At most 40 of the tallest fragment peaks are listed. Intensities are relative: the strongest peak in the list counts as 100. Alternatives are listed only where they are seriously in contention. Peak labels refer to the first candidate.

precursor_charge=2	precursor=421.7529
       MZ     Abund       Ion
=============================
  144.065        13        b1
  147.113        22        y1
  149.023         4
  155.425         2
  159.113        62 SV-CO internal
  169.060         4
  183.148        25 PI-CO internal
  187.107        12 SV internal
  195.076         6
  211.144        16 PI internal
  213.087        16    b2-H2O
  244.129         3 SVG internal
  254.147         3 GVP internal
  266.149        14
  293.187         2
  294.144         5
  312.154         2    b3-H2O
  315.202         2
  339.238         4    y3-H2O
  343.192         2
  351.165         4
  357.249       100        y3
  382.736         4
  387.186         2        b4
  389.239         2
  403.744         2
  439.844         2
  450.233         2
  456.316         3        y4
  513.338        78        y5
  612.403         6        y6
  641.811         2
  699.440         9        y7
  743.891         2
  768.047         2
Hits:
#1 [Acetyl]-TSVGVPIK	99%
Precursor error: +0.4 ppm | Intensity explained: 86% | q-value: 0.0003 | Protein: Small nuclear ribonucleoprotein Sm D3 (snr-1, Q17348) | Residues: 2-9 | Precursor neutral mass: 841.491 Da

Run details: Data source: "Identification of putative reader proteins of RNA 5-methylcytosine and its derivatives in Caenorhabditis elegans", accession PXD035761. The sample was prepared from Caenorhabditis elegans. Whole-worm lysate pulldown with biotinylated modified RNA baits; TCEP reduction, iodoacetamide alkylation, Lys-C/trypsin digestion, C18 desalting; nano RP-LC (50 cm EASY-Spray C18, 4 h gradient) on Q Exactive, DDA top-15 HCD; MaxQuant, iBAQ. Sample conditions: material: whole worm lysate, RNA bait pulldown; time: gravid adult; medium: NGM plates with E. coli HB101. Enzymatic digestion was performed using trypsin. The mass spectrometer was Q Exactive. The software merged each recognised isotope cluster into one peak at charge 1.